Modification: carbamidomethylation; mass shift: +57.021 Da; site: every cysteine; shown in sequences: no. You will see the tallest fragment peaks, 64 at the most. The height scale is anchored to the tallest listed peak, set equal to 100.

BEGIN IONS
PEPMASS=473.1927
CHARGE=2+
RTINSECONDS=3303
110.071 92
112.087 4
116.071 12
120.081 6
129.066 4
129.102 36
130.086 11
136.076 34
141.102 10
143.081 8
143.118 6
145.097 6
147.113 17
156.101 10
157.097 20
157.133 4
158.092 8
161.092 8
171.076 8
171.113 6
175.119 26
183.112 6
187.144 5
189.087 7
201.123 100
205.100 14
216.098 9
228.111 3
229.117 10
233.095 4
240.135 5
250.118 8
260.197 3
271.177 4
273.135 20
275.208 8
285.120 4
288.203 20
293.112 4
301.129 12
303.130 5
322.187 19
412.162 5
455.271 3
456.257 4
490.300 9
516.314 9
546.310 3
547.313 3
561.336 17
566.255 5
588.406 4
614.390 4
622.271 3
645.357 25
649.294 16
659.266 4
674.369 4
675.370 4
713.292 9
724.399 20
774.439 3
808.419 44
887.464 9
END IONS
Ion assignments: imm. R-17 at 112.087, imm. F at 120.081, y1-17 at 158.092, y1 at 175.119, a2 at 205.100, b2 at 233.095, y2 at 322.187, y4 at 566.255, y5-64 at 649.294, y5 at 713.292
Peptide: TMM(+15.99)EDFR
P(correct): 0.90
Chemical formula: C38H60N10O14S2
Error: -2.5 ppm
Backbone bonds with an ion: 4 of 6
Protein match: Eukaryotic translation initiation factor 3 subunit B (Eif3b, Q8JZQ9)
Protein's organism: Mus musculus
Further peaks fit a co-eluting peptide: DISTNYYASQKK, 3+, precursor 473.24. Ions: y1 at 147.113, b2 at 229.117, y2 at 275.208, y4 at 490.300, y5 at 561.336, y6 at 724.399, y7 at 887.464

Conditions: Material from Mus musculus was analysed. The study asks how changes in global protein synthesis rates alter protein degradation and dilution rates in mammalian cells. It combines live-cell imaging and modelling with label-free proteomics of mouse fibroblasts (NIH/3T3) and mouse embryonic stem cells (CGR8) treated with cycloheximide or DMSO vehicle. Proteins were digested with trypsin. Instrument: Orbitrap Exploris 480, HCD.